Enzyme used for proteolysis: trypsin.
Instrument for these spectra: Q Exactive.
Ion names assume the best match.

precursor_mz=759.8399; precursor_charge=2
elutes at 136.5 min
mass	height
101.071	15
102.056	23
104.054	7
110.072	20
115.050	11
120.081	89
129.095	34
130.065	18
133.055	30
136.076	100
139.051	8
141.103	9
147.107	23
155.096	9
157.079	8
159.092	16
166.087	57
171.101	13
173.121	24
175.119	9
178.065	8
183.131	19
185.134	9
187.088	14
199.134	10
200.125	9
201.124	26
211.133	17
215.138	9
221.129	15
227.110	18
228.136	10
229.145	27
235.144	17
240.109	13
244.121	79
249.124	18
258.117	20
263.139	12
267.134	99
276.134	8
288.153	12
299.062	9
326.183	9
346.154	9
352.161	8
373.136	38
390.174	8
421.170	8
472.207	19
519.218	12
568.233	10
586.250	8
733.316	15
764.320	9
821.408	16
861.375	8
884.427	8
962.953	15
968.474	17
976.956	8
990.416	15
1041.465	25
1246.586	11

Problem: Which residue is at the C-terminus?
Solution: Phenylalanine, F.

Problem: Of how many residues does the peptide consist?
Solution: A total of 12 residues.

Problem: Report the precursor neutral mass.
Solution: 1517.665 Da, where the mass equals 2 times (m/z − 1.00728).

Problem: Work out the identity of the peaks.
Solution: 136.076: Y immonium; 267.134: y2; 120.081: F immonium; 166.087: y1; 373.136: b3; 102.056: E immonium; 472.207: b4; 249.124: y2-18; 101.071: Q immonium; 733.316: b6; 990.416: b8; 519.218: internal-NFQE; 568.233: b5-18; 586.250: b5; 421.170: internal-QEY; 861.375: b7

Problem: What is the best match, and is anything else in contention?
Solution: DQEVNFQEYVTF
Estimated confidence: 99%

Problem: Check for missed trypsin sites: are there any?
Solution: Missed cleavages: none.

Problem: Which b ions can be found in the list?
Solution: b3, b4, b5, b6, b7 and b8.

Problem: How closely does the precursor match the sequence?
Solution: The error is -1.4 ppm, given a calculated m/z of 759.8410.